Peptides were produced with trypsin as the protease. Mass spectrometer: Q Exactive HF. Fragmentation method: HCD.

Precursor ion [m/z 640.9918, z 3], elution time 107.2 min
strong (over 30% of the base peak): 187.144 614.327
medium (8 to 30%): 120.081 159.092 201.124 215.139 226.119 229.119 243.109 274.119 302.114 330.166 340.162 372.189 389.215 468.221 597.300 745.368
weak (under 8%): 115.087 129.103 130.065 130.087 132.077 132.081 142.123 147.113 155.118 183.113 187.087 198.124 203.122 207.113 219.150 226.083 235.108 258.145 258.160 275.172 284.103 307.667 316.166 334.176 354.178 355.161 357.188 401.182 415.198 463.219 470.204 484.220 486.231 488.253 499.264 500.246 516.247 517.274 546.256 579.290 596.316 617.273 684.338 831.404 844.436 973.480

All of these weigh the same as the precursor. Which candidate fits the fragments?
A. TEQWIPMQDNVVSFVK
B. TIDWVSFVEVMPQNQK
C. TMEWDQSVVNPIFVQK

TIDWVSFVEVMPQNQK, labeled B. Totals of matched b and y ions: 1 for A, 12 for B and 2 for C.

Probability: 99%
Explained peaks: imm F 120.081; y_1-H2O+ 129.103; y_1-NH3+ 130.087; y_1+ 147.113; imm W 159.092; a_2+ 187.144; int(PQ-CO) 198.124; int(ID-CO) 201.124; int(SF-CO) 207.113; b_2+ 215.139; int(PQ) 226.119; int(ID) 229.119; int(SF) 235.108; int(QN) 243.109; y_2-NH3+ 258.145; int(DW-CO) 274.119; y_2+ 275.172; int(DW) 302.114; y_5++ 307.667; int(VSF-H2O) 316.166; b_3+ 330.166; int(VSF) 334.176; int(PQN) 340.162; y_3-NH3+ 372.189; y_3+ 389.215; int(DWV) 401.182; int(IDW) 415.198; int(SFVE) 463.219; int(PQNQ) 468.221; a_4+ 488.253; y_4-H2O+ 499.264; y_4-NH3+ 500.246; b_4+ 516.247; y_4+ 517.274; b_5-H2O+ 597.300; y_5+ 614.327; b_6-H2O+ 684.338; y_6+ 745.368; b_7-H2O+ 831.404; y_7+ 844.436; y_8+ 973.480